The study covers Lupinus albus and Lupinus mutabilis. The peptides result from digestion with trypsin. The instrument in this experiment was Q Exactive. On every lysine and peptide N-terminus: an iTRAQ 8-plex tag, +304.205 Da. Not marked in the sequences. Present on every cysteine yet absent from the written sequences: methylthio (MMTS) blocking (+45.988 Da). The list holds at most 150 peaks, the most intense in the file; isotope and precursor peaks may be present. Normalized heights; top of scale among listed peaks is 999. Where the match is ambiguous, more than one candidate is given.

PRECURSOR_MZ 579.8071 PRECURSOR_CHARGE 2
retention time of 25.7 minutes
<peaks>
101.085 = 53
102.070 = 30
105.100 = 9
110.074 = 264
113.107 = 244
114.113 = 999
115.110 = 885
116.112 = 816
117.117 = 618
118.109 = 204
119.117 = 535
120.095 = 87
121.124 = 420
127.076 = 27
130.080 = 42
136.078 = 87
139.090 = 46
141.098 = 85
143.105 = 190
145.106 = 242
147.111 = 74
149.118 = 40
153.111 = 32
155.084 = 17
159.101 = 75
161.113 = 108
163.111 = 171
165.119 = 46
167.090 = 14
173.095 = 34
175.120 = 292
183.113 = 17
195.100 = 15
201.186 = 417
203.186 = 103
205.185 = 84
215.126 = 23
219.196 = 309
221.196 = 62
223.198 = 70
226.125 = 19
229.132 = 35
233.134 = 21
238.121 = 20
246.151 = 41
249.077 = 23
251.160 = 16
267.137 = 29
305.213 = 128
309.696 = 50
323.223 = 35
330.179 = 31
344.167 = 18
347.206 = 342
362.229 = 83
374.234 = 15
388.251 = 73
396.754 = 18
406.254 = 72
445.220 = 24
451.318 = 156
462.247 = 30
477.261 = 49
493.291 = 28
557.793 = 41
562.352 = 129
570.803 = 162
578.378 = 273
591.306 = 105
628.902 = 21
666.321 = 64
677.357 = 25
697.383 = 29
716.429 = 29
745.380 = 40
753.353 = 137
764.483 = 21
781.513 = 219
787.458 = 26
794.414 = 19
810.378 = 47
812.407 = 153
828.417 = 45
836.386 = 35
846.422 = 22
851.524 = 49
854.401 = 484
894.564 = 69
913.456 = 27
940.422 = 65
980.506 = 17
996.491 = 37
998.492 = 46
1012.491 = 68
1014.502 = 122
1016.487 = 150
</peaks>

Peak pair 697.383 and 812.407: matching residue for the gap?
Gap: 115.024 | Match: aspartate (D) | Residue mass: 115.027

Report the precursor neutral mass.
1157.600 Da, which is the difference m/z − 1.00728 multiplied by 2.

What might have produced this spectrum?
1) TSGFDTAR (confident, 99%)

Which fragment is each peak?
ion	m/z
y1 +R	175.120
y3 +TA	347.206
y6 +GFD	666.321
y7 +S	753.353
b1 +T	406.254
b2 +S	493.291
b4 +GF	697.383
b5 +D	812.407
b6 +T	913.456
y2-17	229.132
y3-17	330.179
b5-18	794.414
precursor-18(2+)	570.803
whole tag	305.213
reporter	113.107
reporter	114.113
reporter	115.110
reporter	116.112
reporter	117.117
reporter	118.109
reporter	119.117

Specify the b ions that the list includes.
b1, b2, b4, b5 and b6.

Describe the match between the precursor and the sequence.
By calculation the m/z is 579.8065, which means an error of +1.1 ppm.

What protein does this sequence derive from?
tripeptidyl-peptidase II (Lalb_Chr19g0130771, A0A6A5NSD1, Lupinus albus), residues 731 to 738.

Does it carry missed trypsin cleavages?
No missed sites.